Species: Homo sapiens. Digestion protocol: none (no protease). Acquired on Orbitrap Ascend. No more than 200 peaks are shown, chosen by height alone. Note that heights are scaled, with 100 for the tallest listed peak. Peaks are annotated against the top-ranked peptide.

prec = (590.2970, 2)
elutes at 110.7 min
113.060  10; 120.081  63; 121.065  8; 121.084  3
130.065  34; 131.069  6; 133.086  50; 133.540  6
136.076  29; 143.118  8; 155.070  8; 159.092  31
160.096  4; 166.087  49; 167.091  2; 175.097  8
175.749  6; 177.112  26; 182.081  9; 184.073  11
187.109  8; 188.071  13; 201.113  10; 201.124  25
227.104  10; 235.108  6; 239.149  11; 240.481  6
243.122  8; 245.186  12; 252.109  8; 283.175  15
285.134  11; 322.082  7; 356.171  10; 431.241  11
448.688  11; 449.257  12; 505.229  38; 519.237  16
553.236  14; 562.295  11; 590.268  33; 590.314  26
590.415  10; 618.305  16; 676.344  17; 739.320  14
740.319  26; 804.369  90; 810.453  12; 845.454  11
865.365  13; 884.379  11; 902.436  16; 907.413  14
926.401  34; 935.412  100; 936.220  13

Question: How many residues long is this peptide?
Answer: It has 10 residues.

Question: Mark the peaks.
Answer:
245.186  y2
562.295  y5
356.171  b3
519.237  b4
618.305  b5
804.369  b7
935.412  b8
590.314  a5
907.413  a8
120.081  imm F
136.076  imm Y
121.084  imm F iso1

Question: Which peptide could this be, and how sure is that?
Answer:
#1 AHFYVADMII - 0.99

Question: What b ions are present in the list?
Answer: b3, b4, b5, b7 and b8.

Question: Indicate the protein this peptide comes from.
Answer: Protein associated with UVRAG as autophagy enhancer (RUBCNL, Q9H714), residues 209 to 218.